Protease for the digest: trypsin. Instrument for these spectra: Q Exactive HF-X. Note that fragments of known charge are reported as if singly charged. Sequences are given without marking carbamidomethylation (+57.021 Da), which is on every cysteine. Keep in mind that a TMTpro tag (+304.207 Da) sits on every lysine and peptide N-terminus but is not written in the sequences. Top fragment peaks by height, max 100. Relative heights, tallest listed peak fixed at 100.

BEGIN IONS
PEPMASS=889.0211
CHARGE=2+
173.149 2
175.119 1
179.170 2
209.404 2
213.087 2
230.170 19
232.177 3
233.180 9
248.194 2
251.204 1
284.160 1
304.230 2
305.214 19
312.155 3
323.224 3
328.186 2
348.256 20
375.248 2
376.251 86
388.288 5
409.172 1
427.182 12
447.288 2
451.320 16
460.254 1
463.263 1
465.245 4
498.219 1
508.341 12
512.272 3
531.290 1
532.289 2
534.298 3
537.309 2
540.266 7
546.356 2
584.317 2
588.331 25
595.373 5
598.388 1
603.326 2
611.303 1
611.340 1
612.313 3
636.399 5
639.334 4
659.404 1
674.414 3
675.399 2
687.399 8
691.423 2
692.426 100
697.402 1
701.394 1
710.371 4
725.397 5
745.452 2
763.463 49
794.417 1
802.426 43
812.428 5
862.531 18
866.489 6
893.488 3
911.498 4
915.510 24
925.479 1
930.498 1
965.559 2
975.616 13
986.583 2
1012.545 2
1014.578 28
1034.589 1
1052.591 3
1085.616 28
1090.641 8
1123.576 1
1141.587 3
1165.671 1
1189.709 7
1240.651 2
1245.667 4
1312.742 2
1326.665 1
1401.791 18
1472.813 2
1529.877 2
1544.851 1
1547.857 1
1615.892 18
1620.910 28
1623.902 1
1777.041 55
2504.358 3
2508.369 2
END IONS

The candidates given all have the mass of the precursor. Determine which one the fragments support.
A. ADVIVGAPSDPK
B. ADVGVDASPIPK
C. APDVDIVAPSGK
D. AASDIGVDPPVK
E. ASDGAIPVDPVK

Result: C, APDVDIVAPSGK. Count the b and y ions that match: 4 for A, 4 for B, 18 for C, 5 for D and 4 for E.

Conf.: 99%
Marked peaks: 692.426 = y4+; 376.251 = b1+; 1777.041 = p+; 763.463 = y5+; 802.426 = b5+; 1014.578 = b7+; 1085.616 = b8+; 588.331 = b3+; 915.510 = b6+; 348.256 = a1+; 305.214 = cleaved tag; 862.531 = y6+; 1401.791 = y11+; 451.320 = y1+; 975.616 = y7+; 508.341 = y2+; 427.182 = int PDVD; 1090.641 = y8+; 687.399 = b4+; 1189.709 = y9+; 540.266 = int PDVDI; 595.373 = y3+; 639.334 = int PDVDIV; 312.155 = int PDV; 674.414 = y4-H2O+; 213.087 = int PD; 986.583 = a7+; 537.309 = y8-NH3++; 745.452 = y5-H2O+; 675.399 = y4-NH3+; 328.186 = int VDI; 659.404 = a4+; 701.394 = y11++